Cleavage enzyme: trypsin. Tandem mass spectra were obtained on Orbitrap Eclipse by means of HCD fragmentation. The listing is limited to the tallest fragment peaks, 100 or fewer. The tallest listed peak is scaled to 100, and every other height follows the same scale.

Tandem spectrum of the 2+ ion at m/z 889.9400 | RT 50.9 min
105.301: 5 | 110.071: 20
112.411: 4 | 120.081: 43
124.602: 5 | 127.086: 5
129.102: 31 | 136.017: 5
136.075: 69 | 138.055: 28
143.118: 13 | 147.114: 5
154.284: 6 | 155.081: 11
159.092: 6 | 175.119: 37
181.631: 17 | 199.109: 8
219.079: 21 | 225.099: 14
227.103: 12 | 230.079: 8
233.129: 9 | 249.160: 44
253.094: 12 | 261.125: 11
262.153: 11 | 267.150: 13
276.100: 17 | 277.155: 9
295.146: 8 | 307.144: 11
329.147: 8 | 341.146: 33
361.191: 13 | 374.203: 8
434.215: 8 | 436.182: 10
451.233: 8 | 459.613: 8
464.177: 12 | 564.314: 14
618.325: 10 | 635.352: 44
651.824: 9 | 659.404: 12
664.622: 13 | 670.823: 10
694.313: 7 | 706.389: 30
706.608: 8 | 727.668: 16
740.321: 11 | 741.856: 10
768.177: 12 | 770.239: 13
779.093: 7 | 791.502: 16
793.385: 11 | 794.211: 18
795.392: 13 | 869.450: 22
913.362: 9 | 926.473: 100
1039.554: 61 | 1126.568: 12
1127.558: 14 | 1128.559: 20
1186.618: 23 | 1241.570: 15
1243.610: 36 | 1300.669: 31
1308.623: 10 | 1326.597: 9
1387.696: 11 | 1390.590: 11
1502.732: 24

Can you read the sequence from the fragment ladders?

Given a precursor m/z of 889.9400 and a charge of 2+, the neutral mass equals 1777.865 Da.

y series, reading in from the C-terminus, initial value water plus a proton (19.018):
y1 175.119: +156.101 = R
y2 262.153: +87.034 = S
y(n) 635.352: +373.199 = a stretch of undetermined residues
y(n) 706.389: +71.037 = A
y(n) 869.450: +163.061 = Y
y(n) 926.473: +57.023 = G
y(n) 1039.554: +113.081 = L/I
y(n) 1186.618: +147.064 = F
y(n) 1300.669: +114.051 = tentatively N, or G + G
y(n) 1387.696: +87.027 = S
y(n) 1502.732: +115.036 = tentatively D
Subtracting the last y ion from MH+: 276.14 = a gap consistent with L/I + Y

b series, N-terminal end first, starting from the mass of a proton (1.007):
b2 277.155: +276.148 = a gap consistent with L/I + Y
b(n) 740.321: +463.166 = a stretch of undetermined residues
b(n) 1241.570: +501.249 = a stretch of undetermined residues

Across the two ladders, b 1241.570 to the complement of y 635.352: 97.04 = P
Across the two ladders, b 1241.570 to the complement of y 262.153: 276.16 = a gap consistent with L/I + Y

Together the steps give (276.148 Da)(115.036 Da)S(114.051 Da)FLGYAP(276.16 Da)SR, with each open stretch written as its mass. Mass does not tell L from I, so L stands for either.

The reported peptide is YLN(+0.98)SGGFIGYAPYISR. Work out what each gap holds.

YL weighs 276.147, for the gap of 276.148.
N(+0.98) weighs 115.027, for the gap of 115.036.
GG weighs 114.043, for the gap of 114.051.
YI weighs 276.147, for the gap of 276.16.
Its calculated mass is 1777.868 Da, and the precursor gives 1777.865.

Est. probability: 0.99
Marked peaks: 926.473 = y8; 136.075 = immonium Y; 1039.554 = y9; 635.352 = y5; 249.160 = a2; 120.081 = immonium F; 175.119 = y1; 1300.669 = y12; 706.389 = y6; 1502.732 = y14; 1186.618 = y10; 869.450 = y7; 1241.570 = b12; 262.153 = y2; 740.321 = b7; 1387.696 = y13; 261.125 = internal PY; 618.325 = y5-NH3; 277.155 = b2; 233.129 = internal PY-CO